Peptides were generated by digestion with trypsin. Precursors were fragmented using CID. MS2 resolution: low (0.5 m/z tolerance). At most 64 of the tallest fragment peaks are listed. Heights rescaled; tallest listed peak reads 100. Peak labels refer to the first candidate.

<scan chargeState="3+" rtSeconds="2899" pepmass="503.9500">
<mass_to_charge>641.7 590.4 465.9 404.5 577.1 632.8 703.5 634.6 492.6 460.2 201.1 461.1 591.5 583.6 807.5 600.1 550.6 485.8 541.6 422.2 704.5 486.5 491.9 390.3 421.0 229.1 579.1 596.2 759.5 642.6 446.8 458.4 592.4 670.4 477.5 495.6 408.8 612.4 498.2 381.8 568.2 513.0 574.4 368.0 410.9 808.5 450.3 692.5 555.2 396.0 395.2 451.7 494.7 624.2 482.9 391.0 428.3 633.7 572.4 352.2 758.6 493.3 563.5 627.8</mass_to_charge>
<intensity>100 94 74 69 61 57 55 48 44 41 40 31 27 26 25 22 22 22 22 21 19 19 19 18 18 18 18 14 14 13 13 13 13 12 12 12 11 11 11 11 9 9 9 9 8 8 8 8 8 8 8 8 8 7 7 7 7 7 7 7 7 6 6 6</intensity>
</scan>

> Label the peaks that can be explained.
* 590.4 = y(5)+
* 703.5 = y(6)+ +L
* 352.2 = y(6)++
* 421.0 = y(7)++ +H
* 477.5 = y(8)++ +L
* 513.0 = y(9)++ +A
* 577.1 = y(10)++ +K
* 641.7 = y(11)++ +E
* 428.3 = y(11)+++
* 465.9 = y(12)+++ +L
* 670.4 = b(6)+
* 807.5 = b(7)+ +H
* 404.5 = b(7)++
* 572.4 = y(5)-H2O+
* 201.1 = a(2)+
* 498.2 = prec-H2O+++
* 591.5 = y(5)+ isotope
* 704.5 = y(6)+ isotope
* 808.5 = b(7)+ isotope

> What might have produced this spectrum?
DLEKALHLSNTLR (0.99)